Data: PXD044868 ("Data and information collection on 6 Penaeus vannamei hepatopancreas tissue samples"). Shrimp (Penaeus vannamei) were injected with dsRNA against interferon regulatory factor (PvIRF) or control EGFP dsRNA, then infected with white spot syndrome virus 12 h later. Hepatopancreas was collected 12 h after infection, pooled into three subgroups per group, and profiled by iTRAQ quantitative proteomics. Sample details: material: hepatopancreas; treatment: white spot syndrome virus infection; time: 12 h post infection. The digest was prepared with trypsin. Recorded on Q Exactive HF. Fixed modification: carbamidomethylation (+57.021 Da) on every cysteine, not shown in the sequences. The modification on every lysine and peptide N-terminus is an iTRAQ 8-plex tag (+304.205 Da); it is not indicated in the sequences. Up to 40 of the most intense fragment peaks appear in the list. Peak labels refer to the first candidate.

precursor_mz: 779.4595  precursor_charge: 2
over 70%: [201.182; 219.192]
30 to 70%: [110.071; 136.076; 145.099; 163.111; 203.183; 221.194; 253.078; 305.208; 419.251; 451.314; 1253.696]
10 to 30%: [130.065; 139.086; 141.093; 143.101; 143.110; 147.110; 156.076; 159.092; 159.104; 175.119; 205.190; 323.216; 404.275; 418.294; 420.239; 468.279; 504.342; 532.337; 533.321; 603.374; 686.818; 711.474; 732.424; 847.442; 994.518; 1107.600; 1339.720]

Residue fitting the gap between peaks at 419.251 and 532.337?
Observed 113.086, residue mass 113.084, matched to leucine or isoleucine (L/I).

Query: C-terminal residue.
The residue is lysine (K).

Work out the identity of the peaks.
m/z 451.314: y1 +K
m/z 711.474: y3 +FL
m/z 419.251: b1 +N
m/z 532.337: b2 +L
m/z 603.374: b3 +A
m/z 732.424: b4 +E
m/z 847.442: b5 +D
m/z 994.518: b6 +F
m/z 1107.600: b7 +L
m/z 504.342: a2

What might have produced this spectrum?
NLAEDFLK, 0.99

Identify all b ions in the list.
b1, b2, b3, b4, b5, b6 and b7.